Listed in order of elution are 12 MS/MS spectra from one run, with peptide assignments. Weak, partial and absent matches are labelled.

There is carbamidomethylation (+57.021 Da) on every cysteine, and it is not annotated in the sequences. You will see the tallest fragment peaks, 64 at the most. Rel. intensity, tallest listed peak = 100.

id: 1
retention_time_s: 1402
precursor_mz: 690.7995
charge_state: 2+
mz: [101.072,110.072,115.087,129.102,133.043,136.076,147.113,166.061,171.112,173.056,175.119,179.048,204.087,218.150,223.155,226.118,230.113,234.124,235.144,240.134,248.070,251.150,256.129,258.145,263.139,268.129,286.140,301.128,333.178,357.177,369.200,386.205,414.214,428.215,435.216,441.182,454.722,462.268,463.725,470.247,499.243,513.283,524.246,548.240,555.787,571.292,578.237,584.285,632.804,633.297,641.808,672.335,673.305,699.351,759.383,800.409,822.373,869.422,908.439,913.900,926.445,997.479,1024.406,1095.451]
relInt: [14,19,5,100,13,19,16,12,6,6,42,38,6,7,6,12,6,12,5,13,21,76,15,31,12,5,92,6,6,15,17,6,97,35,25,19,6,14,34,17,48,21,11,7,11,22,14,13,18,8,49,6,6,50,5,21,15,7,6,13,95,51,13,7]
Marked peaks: imm H at 110.072, int GL at 171.112, b2+ at 173.056, y1+ at 175.119, int TGA at 230.113, a3+ at 258.145, b3-H2O+ at 268.129, b3+ at 286.140, b4+ at 357.177, y3+ at 369.200, y9-H3PO4++ at 435.216, y10-H3PO4++ at 463.725, y4+ at 470.247, y11-H3PO4++ at 499.243, y11++ at 548.240, y12-H3PO4++ at 555.787, y5+ at 571.292, y13++ at 633.297, p-H3PO4++ at 641.808, y7+ at 699.351, y8+ at 800.409, y9-H3PO4+ at 869.422, y10-H3PO4+ at 926.445, y11-H3PO4+ at 997.479, y10+ at 1024.406, y11+ at 1095.451
Leading candidate: DGLAGS(ph)TGATTGHR (probable, 95%)
Theoretical neutral mass: 1379.5831 Da
Mass error: +1.0 ppm
Bonds covered: 10 of 13
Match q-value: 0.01
From protein: Ankyrin repeat protein 3 (GL50803_0012139, A8B9H1)
Location: 518-531

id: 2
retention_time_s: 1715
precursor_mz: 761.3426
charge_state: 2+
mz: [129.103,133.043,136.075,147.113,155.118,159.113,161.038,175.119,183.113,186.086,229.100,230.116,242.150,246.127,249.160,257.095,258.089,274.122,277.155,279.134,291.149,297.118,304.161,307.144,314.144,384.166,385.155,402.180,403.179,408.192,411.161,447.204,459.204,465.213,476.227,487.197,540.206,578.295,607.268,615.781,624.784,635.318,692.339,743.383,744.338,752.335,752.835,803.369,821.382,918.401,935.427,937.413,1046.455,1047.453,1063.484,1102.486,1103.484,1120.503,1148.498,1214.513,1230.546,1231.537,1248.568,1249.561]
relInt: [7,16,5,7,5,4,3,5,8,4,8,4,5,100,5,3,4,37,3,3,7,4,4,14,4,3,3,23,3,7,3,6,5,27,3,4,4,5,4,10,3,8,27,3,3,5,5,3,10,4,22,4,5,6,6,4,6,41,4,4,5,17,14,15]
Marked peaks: y1-H2O+ at 129.103, a1+ at 133.043, y1+ at 147.113, int QG at 186.086, int LQ at 242.150, a2+ at 246.127, b2+ at 274.122, y2+ at 307.144, int QGQ at 314.144, b3-H2O+ at 384.166, b3-NH3+ at 385.155, b3+ at 402.180, y3+ at 408.192, y4-H2O+ at 447.204, b4+ at 459.204, y4+ at 465.213, y5+ at 578.295, y12-H2O++ at 615.781, y12++ at 624.784, y6+ at 635.318, y7+ at 692.339, p-H2O++ at 752.335, p-NH3++ at 752.835, y8-H2O+ at 803.369, y8+ at 821.382, y9-NH3+ at 918.401, y9+ at 935.427, y10-NH3+ at 1046.455, y10+ at 1063.484, y11-H2O+ at 1102.486, y11-NH3+ at 1103.484, y11+ at 1120.503, y12-H2O+ at 1230.546, y12-NH3+ at 1231.537, y12+ at 1248.568, y12+ iso1 at 1249.561
Leading candidate: CLQGQNEGGIGTCK (secure, 99%)
Theoretical neutral mass: 1520.6712 Da
Mass error: -0.3 ppm
Bonds covered: 12 of 13
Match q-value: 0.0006
Cleavage: one end was not made by the enzyme

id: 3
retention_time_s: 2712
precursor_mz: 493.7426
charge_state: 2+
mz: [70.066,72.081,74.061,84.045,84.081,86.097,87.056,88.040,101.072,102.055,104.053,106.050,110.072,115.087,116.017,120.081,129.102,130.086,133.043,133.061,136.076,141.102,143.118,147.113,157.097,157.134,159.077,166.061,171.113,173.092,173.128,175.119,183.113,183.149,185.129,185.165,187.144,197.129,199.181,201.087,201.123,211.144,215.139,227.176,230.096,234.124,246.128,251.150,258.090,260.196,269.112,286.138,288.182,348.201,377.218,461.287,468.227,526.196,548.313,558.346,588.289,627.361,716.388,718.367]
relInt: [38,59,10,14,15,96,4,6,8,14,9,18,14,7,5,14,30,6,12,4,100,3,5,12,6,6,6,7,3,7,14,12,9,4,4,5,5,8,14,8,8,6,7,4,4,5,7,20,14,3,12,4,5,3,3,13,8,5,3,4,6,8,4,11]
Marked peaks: imm P at 70.066, imm L/I at 86.097, y1-H2O+ at 88.040, y1+ at 106.050, imm H at 110.072, imm C(cam) at 133.043, imm Y at 136.076, int PL-CO at 183.149, int PL at 211.144, int PC-CO at 230.096, b2+ at 251.150, int PC at 258.090, y2+ at 269.112, b3+ at 348.201, b4+ at 461.287, int PLPC at 468.227, y4+ at 526.196, b5+ at 558.346, b6+ at 718.367
Leading candidate: IHPLPCYS (favoured, 75%)

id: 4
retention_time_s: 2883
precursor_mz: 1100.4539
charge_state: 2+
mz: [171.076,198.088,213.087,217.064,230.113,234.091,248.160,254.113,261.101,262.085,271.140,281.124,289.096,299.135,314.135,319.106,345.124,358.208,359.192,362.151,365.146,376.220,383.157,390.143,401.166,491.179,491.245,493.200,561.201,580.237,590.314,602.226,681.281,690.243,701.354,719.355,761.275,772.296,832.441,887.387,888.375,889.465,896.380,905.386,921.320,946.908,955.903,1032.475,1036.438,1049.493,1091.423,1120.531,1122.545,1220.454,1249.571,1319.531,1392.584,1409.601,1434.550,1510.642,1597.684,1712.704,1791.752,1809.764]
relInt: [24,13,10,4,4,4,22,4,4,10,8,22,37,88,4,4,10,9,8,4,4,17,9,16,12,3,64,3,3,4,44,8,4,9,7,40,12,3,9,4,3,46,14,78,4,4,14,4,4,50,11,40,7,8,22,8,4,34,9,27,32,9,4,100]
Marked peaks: int PD at 213.087, int QT at 230.113, int CT-CO at 234.091, y2+ at 248.160, a3+ at 261.101, int CT at 262.085, b3+ at 289.096, int TPD at 314.135, int GCT at 319.106, y3-H2O+ at 358.208, y3-NH3+ at 359.192, a4+ at 362.151, y3+ at 376.220, b4+ at 390.143, int TPDS at 401.166, y4+ at 491.245, int PDSTC at 561.201, y5+ at 590.314, b6+ at 602.226, int PDSTCE at 690.243, y6+ at 719.355, b8-H2O+ at 772.296, y7+ at 832.441, y8+ at 889.465, y16-H2O++ at 896.380, y16++ at 905.386, y17-H2O++ at 946.908, y17++ at 955.903, y9-NH3+ at 1032.475, y9+ at 1049.493, y10+ at 1120.531, y11+ at 1249.571, y12-NH3+ at 1392.584, y12+ at 1409.601, y13+ at 1510.642, y14+ at 1597.684, y15+ at 1712.704, y16-H2O+ at 1791.752, y16+ at 1809.764
Leading candidate: AGCTPDSTCEACGLEVDQTK with an M+1 precursor (secure, 99%)
Theoretical neutral mass: 2197.8926 Da
Bonds covered: 16 of 19
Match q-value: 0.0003
From protein: High cysteine membrane protein Group 1 (GL50803_00103454, A8BFJ7)
Location: 452-471

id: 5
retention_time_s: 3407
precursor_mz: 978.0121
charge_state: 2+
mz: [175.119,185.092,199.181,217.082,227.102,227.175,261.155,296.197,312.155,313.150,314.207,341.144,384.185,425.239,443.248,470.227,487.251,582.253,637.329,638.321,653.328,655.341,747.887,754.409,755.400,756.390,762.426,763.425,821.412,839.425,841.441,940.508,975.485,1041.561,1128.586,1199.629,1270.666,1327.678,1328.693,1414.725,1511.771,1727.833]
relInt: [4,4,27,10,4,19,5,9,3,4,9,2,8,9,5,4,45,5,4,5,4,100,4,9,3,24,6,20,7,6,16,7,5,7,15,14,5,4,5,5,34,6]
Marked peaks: int PS at 185.092, a2+ at 199.181, int SE at 217.082, int EP at 227.102, b2+ at 227.175, y2+ at 261.155, b3-H2O+ at 296.197, int PSGA at 313.150, b3+ at 314.207, int PEN at 341.144, int PSGAA at 384.185, b4-H2O+ at 425.239, b4+ at 443.248, y4-NH3+ at 470.227, y4+ at 487.251, y6-H2O+ at 637.329, y6-NH3+ at 638.321, y6+ at 655.341, y7+ at 754.409, b8+ at 755.400, y16++ at 756.390, y8+ at 841.441, y9+ at 940.508, y10+ at 1041.561, y11+ at 1128.586, y12+ at 1199.629, y13+ at 1270.666, y14+ at 1327.678, y15+ at 1414.725, y16+ at 1511.771, y18+ at 1727.833
Leading candidate: LISEPSGAASTVSVPAPENK with an M+1 precursor (secure, 99%)
Theoretical neutral mass: 1953.0055 Da
Bonds covered: 15 of 19
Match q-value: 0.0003
From protein: 26S proteasome regulatory subunit (GL50803_0091643, A0A644EZH6)
Location: 414-433

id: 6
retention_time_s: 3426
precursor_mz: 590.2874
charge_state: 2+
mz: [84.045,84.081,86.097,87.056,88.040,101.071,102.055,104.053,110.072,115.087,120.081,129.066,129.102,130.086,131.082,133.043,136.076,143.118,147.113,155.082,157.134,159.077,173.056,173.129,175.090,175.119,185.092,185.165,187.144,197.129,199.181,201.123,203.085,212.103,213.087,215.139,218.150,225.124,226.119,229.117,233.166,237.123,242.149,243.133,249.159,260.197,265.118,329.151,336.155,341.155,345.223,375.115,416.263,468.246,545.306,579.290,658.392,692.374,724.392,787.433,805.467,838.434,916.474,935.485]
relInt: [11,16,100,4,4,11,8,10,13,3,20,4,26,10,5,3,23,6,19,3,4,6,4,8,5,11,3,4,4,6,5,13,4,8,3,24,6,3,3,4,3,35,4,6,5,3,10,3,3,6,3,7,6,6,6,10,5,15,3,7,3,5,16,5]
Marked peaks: imm L/I at 86.097, a1+ at 88.040, imm Y at 136.076, b2+ at 173.056, y3+ at 336.155, b4+ at 375.115, y5+ at 579.290, y6+ at 692.374
Leading candidate: DGSDILSRPGY (uncertain, 55%)

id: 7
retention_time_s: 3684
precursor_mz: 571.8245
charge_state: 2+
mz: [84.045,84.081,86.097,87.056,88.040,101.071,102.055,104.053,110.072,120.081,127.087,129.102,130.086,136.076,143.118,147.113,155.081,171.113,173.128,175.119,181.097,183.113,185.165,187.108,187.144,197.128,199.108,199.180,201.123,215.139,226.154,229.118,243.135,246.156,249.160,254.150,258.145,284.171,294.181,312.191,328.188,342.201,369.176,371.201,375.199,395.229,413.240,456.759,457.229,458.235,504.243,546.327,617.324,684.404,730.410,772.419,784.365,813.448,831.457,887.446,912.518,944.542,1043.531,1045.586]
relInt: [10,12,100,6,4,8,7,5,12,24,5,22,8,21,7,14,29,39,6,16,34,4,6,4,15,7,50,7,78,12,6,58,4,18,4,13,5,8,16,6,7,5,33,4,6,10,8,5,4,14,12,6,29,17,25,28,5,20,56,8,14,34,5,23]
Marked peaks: imm E-H2O at 84.045, imm K-NH3 at 84.081, imm L/I at 86.097, a1+ at 88.040, imm E at 102.055, imm H at 110.072, y1-H2O+ at 129.102, y1-NH3+ at 130.086, y1+ at 147.113, a2+ at 201.123, b2+ at 229.118, y2+ at 284.171, b3+ at 328.188, int IVE at 342.201, y3+ at 371.201, y8++ at 456.759, b4+ at 457.229, y4+ at 458.235, y6+ at 684.404, y7+ at 813.448, y8+ at 912.518
Leading candidate: DIVEIISSHK with an M+2 precursor (probable, 90%)
Theoretical neutral mass: 1139.6186 Da
Bonds covered: 7 of 9
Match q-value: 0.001
From protein: non-specific serine/threonine protein kinase (GL50803_002483, A8B6J5)
Location: 500-509
Probable second peptide in the scan: PTITLIEEAR/2 at m/z 571.82, with y1+ at 175.119, b2+ at 199.108, y2+ at 246.156, b3+ at 312.191, y3+ at 375.199, b4+ at 413.240, y4+ at 504.243, y5+ at 617.324, y6+ at 730.410, y7+ at 831.457, y8+ at 944.542, y9+ at 1045.586

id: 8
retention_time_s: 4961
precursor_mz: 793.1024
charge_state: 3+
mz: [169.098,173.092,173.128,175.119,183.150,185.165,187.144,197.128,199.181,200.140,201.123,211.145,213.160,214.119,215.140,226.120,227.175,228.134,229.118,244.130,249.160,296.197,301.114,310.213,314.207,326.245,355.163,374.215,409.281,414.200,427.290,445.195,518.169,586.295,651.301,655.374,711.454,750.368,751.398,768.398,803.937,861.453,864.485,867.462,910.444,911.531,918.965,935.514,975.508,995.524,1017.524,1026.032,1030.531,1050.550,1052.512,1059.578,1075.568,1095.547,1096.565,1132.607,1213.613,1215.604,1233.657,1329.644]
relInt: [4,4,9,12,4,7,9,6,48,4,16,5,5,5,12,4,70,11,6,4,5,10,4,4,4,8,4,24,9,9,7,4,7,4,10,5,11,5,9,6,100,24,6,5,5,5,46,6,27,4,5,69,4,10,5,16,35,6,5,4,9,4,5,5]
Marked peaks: int PA at 169.098, int VT-CO at 173.128, y1+ at 175.119, int LV-CO at 185.165, int TI-CO at 187.144, int TI-H2O at 197.128, a2+ at 199.181, int VT at 201.123, int LV at 213.160, int TI at 215.140, b2+ at 227.175, int ID at 229.118, int LVT-H2O at 296.197, int LVT at 314.207, b3+ at 326.245, y3+ at 374.215, b4-H2O+ at 409.281, b4+ at 427.290, int TIDD at 445.195, y5+ at 586.295, y12++ at 655.374, y15++ at 803.937, y16++ at 861.453, y8-NH3+ at 910.444, y17++ at 918.965, y18++ at 975.508, y19-NH3++ at 1017.524, y19++ at 1026.032, y20++ at 1075.568
Leading candidate: ILVTIDDPAEIAVVANRPDAQR with an M+1 precursor (probable, 90%)
Theoretical neutral mass: 2375.2809 Da
Bonds covered: 10 of 21
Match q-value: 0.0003
From protein: Small ribosomal subunit protein uS2 (GL50803_7766, A8BE86)
Location: 69-90

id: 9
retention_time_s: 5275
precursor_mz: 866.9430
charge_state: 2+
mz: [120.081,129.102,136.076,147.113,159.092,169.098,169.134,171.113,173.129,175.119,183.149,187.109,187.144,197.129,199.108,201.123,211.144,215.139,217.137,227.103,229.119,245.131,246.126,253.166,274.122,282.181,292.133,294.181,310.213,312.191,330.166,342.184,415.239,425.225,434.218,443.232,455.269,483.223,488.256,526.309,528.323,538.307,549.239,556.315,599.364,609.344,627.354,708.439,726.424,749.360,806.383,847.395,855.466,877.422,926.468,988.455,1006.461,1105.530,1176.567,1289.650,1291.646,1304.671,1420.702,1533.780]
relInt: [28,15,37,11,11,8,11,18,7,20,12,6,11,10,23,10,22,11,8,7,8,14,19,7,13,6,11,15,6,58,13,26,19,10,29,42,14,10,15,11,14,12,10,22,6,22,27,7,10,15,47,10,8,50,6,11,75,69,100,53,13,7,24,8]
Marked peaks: a2+ at 171.113, int SI-CO at 173.129, y1+ at 175.119, int PL-CO at 183.149, b2+ at 199.108, int SI at 201.123, int PL at 211.144, int LM-CO at 217.137, int VE at 229.119, int LM at 245.131, b3-H2O+ at 294.181, b3+ at 312.191, int PLM at 342.184, a4+ at 415.239, b4-H2O+ at 425.225, y3+ at 434.218, b4+ at 443.232, int PLML at 455.269, int PLMLA at 526.309, a5+ at 528.323, b5-H2O+ at 538.307, y4+ at 549.239, b5+ at 556.315, b6-H2O+ at 609.344, b6+ at 627.354, b7+ at 726.424, y6+ at 749.360, y7+ at 806.383, b8+ at 855.466, y8+ at 877.422, y9-H2O+ at 988.455, y9+ at 1006.461, y10+ at 1105.530, y11+ at 1176.567, y12+ at 1289.650, y13+ at 1420.702, y14+ at 1533.780
Leading candidate: TPLMLAVEAGSIDCVR with an M+1 precursor (secure, 99%)
Theoretical neutral mass: 1730.8695 Da
Bonds covered: 12 of 15
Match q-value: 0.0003
From protein: Ankyrin repeat protein 3 (GL50803_0012139, A8B9H1)
Location: 100-115

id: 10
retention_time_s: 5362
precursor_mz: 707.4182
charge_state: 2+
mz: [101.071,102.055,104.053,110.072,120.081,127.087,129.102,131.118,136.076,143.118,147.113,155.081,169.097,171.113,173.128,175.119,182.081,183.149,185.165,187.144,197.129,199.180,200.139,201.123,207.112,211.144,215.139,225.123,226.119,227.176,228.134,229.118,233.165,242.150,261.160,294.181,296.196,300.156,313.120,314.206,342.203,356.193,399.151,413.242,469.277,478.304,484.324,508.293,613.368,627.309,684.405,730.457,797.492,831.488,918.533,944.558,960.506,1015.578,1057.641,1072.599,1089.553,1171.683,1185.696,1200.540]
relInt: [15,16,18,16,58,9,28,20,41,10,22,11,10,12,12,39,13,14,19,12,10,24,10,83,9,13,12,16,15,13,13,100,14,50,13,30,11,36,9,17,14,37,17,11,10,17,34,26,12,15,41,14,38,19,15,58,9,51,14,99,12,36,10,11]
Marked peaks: imm Q at 101.071, imm E at 102.055, imm F at 120.081, y1+ at 175.119, b2-NH3+ at 225.123, b2+ at 242.150, b3+ at 356.193, b4+ at 469.277, y4+ at 484.324, y5+ at 613.368, y6+ at 684.405, y7+ at 797.492, y8+ at 944.558, y9+ at 1057.641, y10+ at 1171.683
Leading candidate: LQNLFLAEPLVR with an M+1 precursor (secure, 99%)
Theoretical neutral mass: 1411.8187 Da
Bonds covered: 8 of 11
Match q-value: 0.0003
From protein: KIF-binding protein (GL50803_0015442, A0A644F6N5)
Location: 615-626

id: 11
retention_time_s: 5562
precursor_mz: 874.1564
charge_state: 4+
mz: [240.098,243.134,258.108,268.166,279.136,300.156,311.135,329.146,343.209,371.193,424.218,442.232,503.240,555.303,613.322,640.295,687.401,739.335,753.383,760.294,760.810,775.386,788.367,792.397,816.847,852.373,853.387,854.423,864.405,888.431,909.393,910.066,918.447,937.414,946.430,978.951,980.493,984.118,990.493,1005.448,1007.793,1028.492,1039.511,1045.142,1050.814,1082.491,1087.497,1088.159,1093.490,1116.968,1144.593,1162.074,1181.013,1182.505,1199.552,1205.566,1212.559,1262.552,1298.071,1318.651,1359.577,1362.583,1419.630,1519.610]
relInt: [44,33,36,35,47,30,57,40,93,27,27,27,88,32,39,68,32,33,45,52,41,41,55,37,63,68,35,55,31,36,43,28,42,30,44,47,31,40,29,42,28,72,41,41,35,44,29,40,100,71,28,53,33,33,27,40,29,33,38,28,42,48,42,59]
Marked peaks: int EQ-H2O at 240.098, int IE at 243.134, int EQ at 258.108, int EQA-H2O at 311.135, int EQA at 329.146, y3+ at 343.209, int IEQ at 371.193, int IEQA at 442.232, y4+ at 503.240, y5+ at 640.295, y6+ at 753.383, y12++ at 760.294, y13++ at 816.847, y14++ at 852.373, y7+ at 854.423, y24+++ at 946.430, y25+++ at 984.118, y26+++ at 1007.793, y9+ at 1039.511, b27+++ at 1050.814, y28+++ at 1093.490, y19++ at 1116.968, y20++ at 1181.013, y10-NH3+ at 1182.505, y10+ at 1199.552, y21++ at 1262.552, y22++ at 1298.071, y11+ at 1359.577, y23++ at 1362.583, y12+ at 1519.610
Leading candidate: TIEQALIEAYKGDDELALCCCNATLHCPAR with an M+1 precursor (favoured, 70%) / TIEQAIIEAYKGDDELALCCCNATLHCPAR with an M+1 precursor (outside chance, 30%)
Leucine and isoleucine cannot be told apart here.

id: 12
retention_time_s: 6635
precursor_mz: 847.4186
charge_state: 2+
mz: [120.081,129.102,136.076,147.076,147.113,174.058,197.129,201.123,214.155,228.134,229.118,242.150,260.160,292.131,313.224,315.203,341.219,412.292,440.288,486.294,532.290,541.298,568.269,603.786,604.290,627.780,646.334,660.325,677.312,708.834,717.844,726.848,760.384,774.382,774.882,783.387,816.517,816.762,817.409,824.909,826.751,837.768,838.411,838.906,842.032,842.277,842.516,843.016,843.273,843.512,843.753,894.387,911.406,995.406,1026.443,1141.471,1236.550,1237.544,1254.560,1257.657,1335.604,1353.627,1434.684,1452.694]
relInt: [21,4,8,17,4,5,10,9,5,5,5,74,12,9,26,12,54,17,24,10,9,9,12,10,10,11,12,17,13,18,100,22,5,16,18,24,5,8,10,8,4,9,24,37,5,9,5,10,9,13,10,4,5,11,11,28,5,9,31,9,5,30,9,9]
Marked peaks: y1+ at 147.076, int LS at 201.123, a3+ at 214.155, int NL at 228.134, int LD at 229.118, b3+ at 242.150, y2+ at 260.160, a4+ at 313.224, b4+ at 341.219, a5+ at 412.292, b5+ at 440.288, y5-H2O+ at 541.298, y6+ at 646.334, p-H2O++ at 838.411, p-NH3++ at 838.906, y9+ at 1026.443, y10+ at 1141.471, y11-H2O+ at 1236.550, y11+ at 1254.560, y12-H2O+ at 1335.604, y12+ at 1353.627, b14+ at 1434.684, y13+ at 1452.694
Leading candidate: AGIVVLDDNLSALDLQ and a calcium ion in place of two protons (+37.947 Da), position not fixed by the fragments (probable, 90%)

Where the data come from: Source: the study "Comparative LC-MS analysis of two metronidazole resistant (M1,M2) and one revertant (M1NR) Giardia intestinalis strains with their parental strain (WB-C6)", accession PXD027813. The sample derives from Giardia lamblia ATCC 50803. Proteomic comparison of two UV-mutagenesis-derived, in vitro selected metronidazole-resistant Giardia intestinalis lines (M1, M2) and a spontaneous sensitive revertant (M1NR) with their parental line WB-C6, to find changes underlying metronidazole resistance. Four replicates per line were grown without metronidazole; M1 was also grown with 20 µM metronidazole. Protease for the digest: trypsin. MS/MS on Q Exactive Plus, fragmentation by HCD.